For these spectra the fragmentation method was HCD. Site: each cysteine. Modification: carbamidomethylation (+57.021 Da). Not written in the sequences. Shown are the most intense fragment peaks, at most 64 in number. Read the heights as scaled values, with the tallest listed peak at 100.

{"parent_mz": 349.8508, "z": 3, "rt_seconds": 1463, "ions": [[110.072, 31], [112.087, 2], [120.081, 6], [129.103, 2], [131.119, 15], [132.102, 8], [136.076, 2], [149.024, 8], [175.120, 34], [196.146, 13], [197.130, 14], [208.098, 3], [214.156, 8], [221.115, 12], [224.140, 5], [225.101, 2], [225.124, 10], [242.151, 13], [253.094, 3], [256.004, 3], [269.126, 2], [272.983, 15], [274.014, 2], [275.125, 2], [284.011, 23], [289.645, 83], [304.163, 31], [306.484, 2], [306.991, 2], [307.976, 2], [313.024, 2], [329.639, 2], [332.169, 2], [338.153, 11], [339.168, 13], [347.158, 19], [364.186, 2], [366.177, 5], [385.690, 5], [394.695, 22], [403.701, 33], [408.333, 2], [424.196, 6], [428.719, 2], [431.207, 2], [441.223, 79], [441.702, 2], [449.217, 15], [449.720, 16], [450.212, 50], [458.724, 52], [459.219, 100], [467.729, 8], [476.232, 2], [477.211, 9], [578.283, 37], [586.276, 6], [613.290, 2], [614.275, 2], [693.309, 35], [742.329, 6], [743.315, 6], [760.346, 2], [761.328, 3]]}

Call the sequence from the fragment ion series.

The precursor at m/z 349.8508, charge 3+, has a neutral mass of 1046.531 Da.

Beginning at water plus a proton (19.018), read the y ions from the C-terminus:
y1 175.120: +156.102 = R
y2 304.163: +129.043 = E
y3 441.223: +137.060 = H
y4 578.283: +137.060 = H
y5 693.309: +115.026 = D
Step from the final y ion to the whole peptide (MH+): 354.23 = residues left unassigned

From these steps alone: (354.23 Da)DHHER.

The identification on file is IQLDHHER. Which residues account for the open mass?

The gap of 354.23 is IQL, calculated 354.227.
The whole peptide comes to 1046.526 Da, against 1046.531 measured.

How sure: very high, 99%
Peaks accounted for:
y1	175.12
y2	304.16
y3	441.22
y3++	221.12
y4	578.28
y4++	289.65
y5	693.31
y5++	347.16
y6++	403.70
y7++	467.73
b2	242.15
y3-NH3	424.20
y5-H2O++	338.15
y6-H2O++	394.70
y7-H2O++	458.72
y7-NH3++	459.22
b2-H2O	224.14
b2-NH3	225.12
b6-NH3++	364.19
a2	214.16
internal-DH-CO	225.10
internal-DH	253.09
internal-HH	275.13
internal-LDH	366.18
immonium H	110.07
immonium R-NH3	112.09